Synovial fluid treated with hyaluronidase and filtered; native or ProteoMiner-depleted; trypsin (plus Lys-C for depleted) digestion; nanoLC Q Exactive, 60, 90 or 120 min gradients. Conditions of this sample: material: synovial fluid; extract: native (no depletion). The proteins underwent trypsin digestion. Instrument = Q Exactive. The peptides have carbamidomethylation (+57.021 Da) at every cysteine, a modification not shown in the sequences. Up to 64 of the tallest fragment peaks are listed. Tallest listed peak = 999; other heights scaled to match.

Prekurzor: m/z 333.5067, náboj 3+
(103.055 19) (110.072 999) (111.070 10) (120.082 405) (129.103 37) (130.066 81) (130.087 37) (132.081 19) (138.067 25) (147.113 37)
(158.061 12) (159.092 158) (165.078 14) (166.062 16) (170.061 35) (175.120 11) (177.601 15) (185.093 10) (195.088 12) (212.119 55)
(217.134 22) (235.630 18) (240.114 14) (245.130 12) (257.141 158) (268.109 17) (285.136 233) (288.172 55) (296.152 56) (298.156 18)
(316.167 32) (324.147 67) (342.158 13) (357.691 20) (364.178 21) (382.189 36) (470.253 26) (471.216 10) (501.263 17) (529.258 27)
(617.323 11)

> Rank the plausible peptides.
HFPFHWK
How sure: 0.95

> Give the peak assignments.
H immonium 110.072, F immonium 120.082, b2 285.136, a2 257.141, W immonium 159.092, internal HW 324.147, internal HW-CO 296.152, y1-NH3 130.087, y1 147.113, y1-H2O 129.103, b3 382.189, y2-NH3 316.167, b4 529.258, y3 470.253, internal FP-CO 217.134, b3-H2O 364.178, y5++ 357.691, y3++ 235.630, a4 501.263, internal FP 245.130, y4 617.323, internal FHW 471.216